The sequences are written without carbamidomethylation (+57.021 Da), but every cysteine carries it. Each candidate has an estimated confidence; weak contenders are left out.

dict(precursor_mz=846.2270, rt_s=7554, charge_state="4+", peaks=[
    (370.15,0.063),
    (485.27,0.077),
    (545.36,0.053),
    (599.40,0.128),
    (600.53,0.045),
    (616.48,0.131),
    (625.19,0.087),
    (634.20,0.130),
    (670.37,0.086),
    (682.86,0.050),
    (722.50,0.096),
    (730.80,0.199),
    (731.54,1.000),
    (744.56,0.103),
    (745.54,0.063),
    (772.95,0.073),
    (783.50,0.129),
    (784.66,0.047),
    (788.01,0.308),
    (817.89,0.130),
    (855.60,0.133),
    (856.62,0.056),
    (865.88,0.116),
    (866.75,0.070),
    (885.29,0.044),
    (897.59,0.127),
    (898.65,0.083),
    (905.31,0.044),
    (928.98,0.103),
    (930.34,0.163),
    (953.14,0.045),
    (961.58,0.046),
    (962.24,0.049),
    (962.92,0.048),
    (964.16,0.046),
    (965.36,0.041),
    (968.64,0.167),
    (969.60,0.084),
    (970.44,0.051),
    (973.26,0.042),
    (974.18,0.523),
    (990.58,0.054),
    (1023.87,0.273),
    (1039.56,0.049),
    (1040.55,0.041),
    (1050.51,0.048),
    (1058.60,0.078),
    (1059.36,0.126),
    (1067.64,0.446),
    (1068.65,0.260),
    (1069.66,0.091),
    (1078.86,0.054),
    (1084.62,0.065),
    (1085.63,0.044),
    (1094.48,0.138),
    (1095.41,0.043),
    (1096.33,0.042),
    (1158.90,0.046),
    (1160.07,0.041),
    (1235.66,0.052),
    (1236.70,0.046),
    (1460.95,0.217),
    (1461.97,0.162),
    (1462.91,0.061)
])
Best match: DRIVDALNAVKAAVSEGVLPGAGTSFVKASLRLG [99%]
Modifications: none
Elemental formula: C149H253N43O46
Precursor mass error: +0.3 ppm
Share of listed intensity explained: 45%
Cleavages seen: 17 of 33
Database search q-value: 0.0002
Organism: Schizosaccharomyces pombe
Labelled peaks:
545.36: y5
599.40: b5
600.53: b5 M+1
616.48: y6
634.20: b12++
670.37: b6
744.56: y7
745.54: y7 M+1
783.50: b7
784.66: b7 M+1
855.60: b17++
865.88: y18++
897.59: b8
898.65: b8 M+1
928.98: y29+++
930.34: y19++
961.58: b19++
968.64: b9
969.60: b9 M+1
990.58: y9
1058.60: y22++
1067.64: b10
1068.65: b10 M+1
1094.48: y23++
1235.66: y12
1236.70: y12 M+1
1460.95: y15
1461.97: y15 M+1

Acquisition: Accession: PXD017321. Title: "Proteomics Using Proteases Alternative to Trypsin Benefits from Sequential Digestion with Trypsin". This sample is of Schizosaccharomyces pombe OY26 origin. Experimental condition: strain: oy26; material: whole cell lysate; extract: in-gel digest with AspN. Enzyme used for proteolysis: Asp-N. Note that the data were acquired on LTQ Orbitrap Elite with CID fragmentation. Fragment m/z values are accurate only to about 0.5.